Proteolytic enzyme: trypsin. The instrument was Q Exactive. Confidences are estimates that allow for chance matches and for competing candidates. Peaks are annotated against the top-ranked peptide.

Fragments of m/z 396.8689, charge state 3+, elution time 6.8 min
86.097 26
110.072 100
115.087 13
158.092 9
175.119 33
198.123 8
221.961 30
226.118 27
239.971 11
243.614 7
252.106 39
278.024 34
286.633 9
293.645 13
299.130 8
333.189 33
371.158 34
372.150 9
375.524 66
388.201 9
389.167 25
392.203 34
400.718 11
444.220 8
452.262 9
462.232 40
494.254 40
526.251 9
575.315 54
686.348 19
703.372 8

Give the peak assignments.
110.072  Imm-H
575.315  y5
462.232  y4
252.106  b2
392.203  y7-NH3++
371.158  b3-H2O
333.189  y3
175.119  y1
226.118  internal PQ
86.097  Imm-L/I
389.167  b3
686.348  y6-NH3
400.718  y7++
158.092  y1-NH3
703.372  y6
444.220  y4-H2O
198.123  internal PQ-CO
299.130  b5-NH3++
243.614  b4++

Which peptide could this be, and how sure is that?
NHHPQLESAR (confidence 99%)